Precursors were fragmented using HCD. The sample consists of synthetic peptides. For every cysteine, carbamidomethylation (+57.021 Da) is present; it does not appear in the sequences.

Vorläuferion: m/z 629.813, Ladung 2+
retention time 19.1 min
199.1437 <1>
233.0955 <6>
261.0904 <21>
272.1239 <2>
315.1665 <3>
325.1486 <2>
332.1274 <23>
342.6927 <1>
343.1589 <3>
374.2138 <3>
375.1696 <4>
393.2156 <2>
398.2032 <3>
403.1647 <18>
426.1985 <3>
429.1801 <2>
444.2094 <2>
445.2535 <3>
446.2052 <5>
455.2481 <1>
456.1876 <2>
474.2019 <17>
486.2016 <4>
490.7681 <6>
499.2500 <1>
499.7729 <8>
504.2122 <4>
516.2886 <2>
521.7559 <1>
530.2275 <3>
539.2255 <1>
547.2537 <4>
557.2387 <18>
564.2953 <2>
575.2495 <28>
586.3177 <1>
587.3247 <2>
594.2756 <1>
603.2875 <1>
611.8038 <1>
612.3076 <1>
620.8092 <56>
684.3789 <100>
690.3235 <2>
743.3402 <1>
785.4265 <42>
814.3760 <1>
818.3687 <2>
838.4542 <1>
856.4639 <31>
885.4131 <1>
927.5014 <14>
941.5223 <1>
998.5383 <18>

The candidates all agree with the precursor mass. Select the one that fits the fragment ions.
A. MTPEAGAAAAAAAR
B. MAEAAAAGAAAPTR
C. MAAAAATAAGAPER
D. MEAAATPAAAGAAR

Candidate D. The matched b and y ions number 3 for A, 8 for B, 1 for C and 21 for D.

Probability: 99%
Peaks accounted for:
- y4, 374.21
- y5, 445.25
- y6, 516.29
- y7, 587.32
- y8, 684.38
- y8²⁺, 342.69
- y9, 785.43
- y9²⁺, 393.22
- y10, 856.46
- y11, 927.50
- y12, 998.54
- y12²⁺, 499.77
- y13²⁺, 564.30
- b2, 261.09
- b3, 332.13
- b4, 403.16
- b5, 474.20
- b6, 575.25
- b8, 743.34
- b9, 814.38
- b10, 885.41
- y10-H2O, 838.45
- y11-H2O²⁺, 455.25
- y12-H2O²⁺, 490.77
- b5-H2O, 456.19
- b6-H2O, 557.24
- a2, 233.10
- a4, 375.17
- a5, 446.21
- a6, 547.25
- precursor-H2O²⁺, 620.81
- internal-EAA, 272.12
- internal-AAAT, 315.17
- internal-EAAA, 343.16